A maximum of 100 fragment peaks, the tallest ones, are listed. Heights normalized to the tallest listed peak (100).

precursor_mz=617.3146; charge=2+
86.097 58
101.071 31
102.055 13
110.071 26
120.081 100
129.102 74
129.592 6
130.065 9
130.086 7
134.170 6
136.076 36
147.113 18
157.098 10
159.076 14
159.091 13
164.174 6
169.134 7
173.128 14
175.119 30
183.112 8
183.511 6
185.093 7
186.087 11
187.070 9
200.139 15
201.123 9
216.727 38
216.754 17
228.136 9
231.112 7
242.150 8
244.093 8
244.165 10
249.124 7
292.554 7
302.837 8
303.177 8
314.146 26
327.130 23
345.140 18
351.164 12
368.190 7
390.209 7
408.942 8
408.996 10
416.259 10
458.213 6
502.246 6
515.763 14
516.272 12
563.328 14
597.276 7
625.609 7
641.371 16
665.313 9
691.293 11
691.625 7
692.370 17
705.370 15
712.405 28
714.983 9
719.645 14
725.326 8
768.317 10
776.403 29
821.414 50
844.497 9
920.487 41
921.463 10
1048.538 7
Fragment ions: 86.097 is imm L/I; 101.071 is imm Q; 102.055 is imm E; 120.081 is imm F; 175.119 is y1; 186.087 is b2; 303.177 is y2; 314.146 is b3; 416.259 is y3; 515.763 is y8-H2O++; 563.328 is y4; 692.370 is y5; 821.414 is y6; 920.487 is y7; 1048.538 is y8
Candidate: ANQVEEFLQR
Probability: 99%
Modifications: none
Elemental formula: C53H84N16O18
Calculated mass: 1232.6149 Da
Precursor mass error: -0.2 ppm
Bond coverage: 8 of 9
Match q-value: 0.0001
Protein: Serine/threonine-protein kinase Nek1 (Nek1, P51954)
Residues: 486-495
Protein's organism: Mus musculus
Measured neutral mass: 1232.615 Da

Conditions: The biological source of the sample is Mus musculus. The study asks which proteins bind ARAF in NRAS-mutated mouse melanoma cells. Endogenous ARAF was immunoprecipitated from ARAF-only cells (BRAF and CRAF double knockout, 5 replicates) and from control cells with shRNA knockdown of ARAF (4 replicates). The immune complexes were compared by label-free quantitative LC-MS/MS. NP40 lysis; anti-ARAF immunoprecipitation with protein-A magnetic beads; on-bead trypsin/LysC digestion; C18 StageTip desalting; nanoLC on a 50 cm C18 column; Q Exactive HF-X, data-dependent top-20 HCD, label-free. The sample: strain: NRAS-mutated mouse melanoma cells; material: cultured melanoma cells; medium: HAM F-12 with 10% fetal bovine serum; extract: anti-ARAF immunoprecipitation, on-bead tryptic digest. Peptides were produced with trypsin as the protease. Precursors were fragmented using HCD; instrument: Q Exactive HF-X.